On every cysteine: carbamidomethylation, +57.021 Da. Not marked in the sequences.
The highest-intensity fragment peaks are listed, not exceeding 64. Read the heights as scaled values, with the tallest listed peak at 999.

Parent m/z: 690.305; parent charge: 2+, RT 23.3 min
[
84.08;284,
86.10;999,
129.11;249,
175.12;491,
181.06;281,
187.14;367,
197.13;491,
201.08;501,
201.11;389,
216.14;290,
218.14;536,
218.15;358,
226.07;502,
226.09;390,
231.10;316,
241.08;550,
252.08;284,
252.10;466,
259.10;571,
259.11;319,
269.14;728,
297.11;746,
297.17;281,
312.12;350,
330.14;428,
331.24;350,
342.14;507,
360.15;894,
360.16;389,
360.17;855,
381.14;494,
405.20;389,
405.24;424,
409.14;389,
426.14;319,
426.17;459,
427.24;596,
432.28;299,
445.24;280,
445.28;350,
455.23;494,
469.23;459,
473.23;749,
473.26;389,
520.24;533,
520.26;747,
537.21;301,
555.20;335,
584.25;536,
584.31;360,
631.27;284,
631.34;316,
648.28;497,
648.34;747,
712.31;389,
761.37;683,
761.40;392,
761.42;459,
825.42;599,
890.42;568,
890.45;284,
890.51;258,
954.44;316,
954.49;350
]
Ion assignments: 86.10 imm. L/I | 175.12 y(1)+ | 226.09 b(2)+ | 297.11 b(3)+ | 312.12 int(AEE-H2O) | 330.14 int(AEE) | 409.14 b(4)-NH3+ | 426.17 b(4)+ | 469.23 y(3)+ | 537.21 b(5)-H2O+ | 555.20 b(5)+ | 584.25 y(4)+ | 712.31 y(5)+ | 761.40 y(6)-CH4SO+ | 825.42 y(6)+ | 890.45 y(7)-CH4SO+ | 954.44 y(7)+
First choice: (pyro)-QNAEELQDFM(ox)R
How sure: very high, 99%
Modified residues: cyclisation to pyroglutamate on the N-terminus and oxidation on M10 | Elemental formula: C57H86N16O22S | Calculated mass: 1378.5823 Da | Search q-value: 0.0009

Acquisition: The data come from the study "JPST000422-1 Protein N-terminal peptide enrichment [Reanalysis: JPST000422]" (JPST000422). HEK293T lysate in PTS buffer, TrypN digestion, SDB StageTip desalting; SCX HPLC (BioIEX) KCl gradient at pH 2.6, 1-min fractions; C18 nanoLC-MS/MS on Orbitrap Fusion Lumos, HCD top10. Sample details: run type: fraction series; organism: Homo sapiens; strain: HEK293T; material: cells; extract: TrypN digest, SCX salt gradient fractionation; fraction: SCX fraction 4. Peptides were generated by digestion with trypsin. For these measurements the instrument was Orbitrap Fusion Lumos.